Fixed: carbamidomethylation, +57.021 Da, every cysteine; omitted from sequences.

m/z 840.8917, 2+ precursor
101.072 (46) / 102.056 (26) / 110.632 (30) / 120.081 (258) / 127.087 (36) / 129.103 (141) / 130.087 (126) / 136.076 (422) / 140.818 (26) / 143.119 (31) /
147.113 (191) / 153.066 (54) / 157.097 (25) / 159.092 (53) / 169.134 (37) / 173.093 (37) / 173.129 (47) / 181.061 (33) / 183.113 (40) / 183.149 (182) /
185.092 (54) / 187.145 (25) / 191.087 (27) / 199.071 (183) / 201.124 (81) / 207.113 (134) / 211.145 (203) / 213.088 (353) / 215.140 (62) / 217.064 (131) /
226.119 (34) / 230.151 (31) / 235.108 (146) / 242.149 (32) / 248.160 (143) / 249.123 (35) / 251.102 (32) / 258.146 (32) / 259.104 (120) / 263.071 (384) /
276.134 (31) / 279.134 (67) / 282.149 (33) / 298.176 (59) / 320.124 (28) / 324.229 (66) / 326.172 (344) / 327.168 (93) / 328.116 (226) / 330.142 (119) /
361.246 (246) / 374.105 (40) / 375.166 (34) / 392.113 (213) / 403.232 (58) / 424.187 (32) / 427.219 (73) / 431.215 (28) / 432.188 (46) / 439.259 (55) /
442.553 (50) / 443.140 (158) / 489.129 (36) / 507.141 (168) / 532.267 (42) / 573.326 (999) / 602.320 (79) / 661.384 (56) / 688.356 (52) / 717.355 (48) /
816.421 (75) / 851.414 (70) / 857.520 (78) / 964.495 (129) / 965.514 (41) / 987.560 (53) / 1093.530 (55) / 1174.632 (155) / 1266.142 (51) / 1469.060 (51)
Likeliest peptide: M[+15.9949]DEDPLLYDPDLTK, 0.99
Monoisotopic mass: 1679.7600 Da; Mass error: +5.2 ppm; Explained intensity: 67%; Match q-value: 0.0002; Source protein: Benzoyl-CoA reductase, subunit C (HMPREF9195_01437, A0AA87NRR8); Measured neutral mass: 1679.769 Da; Order not fixed by the main ion series: M1-D2, P5-L6, P10-D11
Assigned peaks:
| m/z | ion |
|---|---|
| 102.06 | imm(E) |
| 129.10 | y1-H2O |
| 130.09 | y1-NH3 |
| 136.08 | imm(Y) |
| 147.11 | y1 |
| 183.15 | int(PL-CO) |
| 185.09 | int(DP-CO) |
| 187.15 | int(LT-CO) |
| 199.07 | b2-CH4SO |
| 211.15 | int(PL) |
| 213.09 | int(DP) |
| 215.14 | int(LT) |
| 230.15 | y2-H2O |
| 248.16 | y2 |
| 263.07 | b2 |
| 324.23 | int(PLL) |
| 326.17 | int(DPL) |
| 328.12 | b3-CH4SO |
| 361.25 | y3 |
| 374.11 | b3-H2O |
| 392.11 | b3 |
| 427.22 | int(PDLT) |
| 439.26 | int(DPLL) |
| 443.14 | b4-CH4SO |
| 489.13 | b4-H2O |
| 507.14 | b4 |
| 573.33 | y5 |
| 602.32 | int(PLLYD) |
| 688.36 | y6 |
| 851.41 | y7 |
| 964.50 | y8 |
| 1174.63 | y10 |

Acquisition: Sample details: organism: Treponema sp. T19; material: cell pellet. Cleavage enzyme: trypsin. The instrument in this experiment was Q Exactive.